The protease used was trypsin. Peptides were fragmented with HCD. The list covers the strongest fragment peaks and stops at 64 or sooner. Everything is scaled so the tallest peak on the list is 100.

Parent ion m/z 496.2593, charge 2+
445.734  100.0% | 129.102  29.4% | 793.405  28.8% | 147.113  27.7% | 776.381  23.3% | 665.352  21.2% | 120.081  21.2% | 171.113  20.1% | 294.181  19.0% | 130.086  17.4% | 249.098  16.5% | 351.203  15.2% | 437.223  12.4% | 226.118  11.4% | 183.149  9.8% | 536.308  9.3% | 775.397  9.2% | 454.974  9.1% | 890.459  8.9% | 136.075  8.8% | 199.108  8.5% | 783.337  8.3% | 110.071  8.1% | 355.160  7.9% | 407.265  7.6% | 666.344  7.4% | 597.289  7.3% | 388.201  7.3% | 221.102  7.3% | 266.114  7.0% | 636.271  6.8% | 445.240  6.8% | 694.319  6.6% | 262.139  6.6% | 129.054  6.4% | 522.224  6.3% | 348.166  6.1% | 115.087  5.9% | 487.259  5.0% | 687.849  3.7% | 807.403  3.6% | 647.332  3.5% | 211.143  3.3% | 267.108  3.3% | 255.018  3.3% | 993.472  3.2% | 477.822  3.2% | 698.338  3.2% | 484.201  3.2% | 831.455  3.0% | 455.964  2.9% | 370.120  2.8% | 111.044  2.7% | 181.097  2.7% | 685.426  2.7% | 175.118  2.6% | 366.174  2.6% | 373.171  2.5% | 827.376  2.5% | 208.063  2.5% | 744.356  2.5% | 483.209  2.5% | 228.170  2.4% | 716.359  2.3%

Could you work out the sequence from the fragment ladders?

Precursor neutral mass is 990.504 Da (m/z 496.2593, charge state 2+).

Starting from water plus a proton (19.018), the y series reads from the C-terminus:
y1 147.113: +128.095 = K
y2 294.181: +147.068 = F
y3 407.265: +113.084 = L/I
y4 536.308: +129.043 = a gap consistent with E
y5 665.352: +129.044 = E
y6 793.405: +128.053 = Q
y7 890.459: +97.054 = P
Intact peptide (MH+) less the final y ion: 101.05 = T

Take a proton (1.007) as the start and read the b series from the N-terminus:
b2 199.108: +198.101 = a mass that would fit P + T
b ion 698.338: +499.230 = a gap that this step does not resolve
Beyond the last b ion, up to the whole peptide (MH+, less water): 275.16 = a mass that would fit F + K

These steps get as far as TPQE{129.043}LFK, leaving the gaps open. I and L are not distinguished.

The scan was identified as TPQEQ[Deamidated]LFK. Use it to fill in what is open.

Q[Deamidated] accounts for the 129.043 gap (calc. 129.043).
Whole peptide: calculated 990.502 Da, measured 990.504.

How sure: 99%
Peak identities: 120.081 (Imm-F) | 129.102 (y1-H2O) | 130.086 (y1-NH3) | 147.113 (y1) | 171.113 (a2) | 181.097 (b2-H2O) | 199.108 (b2) | 226.118 (int(PQ)) | 294.181 (y2) | 355.160 (int(PQE)) | 388.201 (y6-H2O^2) | 407.265 (y3) | 437.223 (y7-NH3^2) | 445.734 (y7^2) | 484.201 (int(PQEQ[Deamidated])) | 487.259 (precursor-H2O^2) | 536.308 (y4) | 597.289 (int(PQEQ[Deamidated]L)) | 665.352 (y5) | 698.338 (b6) | 744.356 (int(PQEQ[Deamidated]LF)) | 775.397 (y6-H2O) | 776.381 (y6-NH3) | 793.405 (y6) | 890.459 (y7)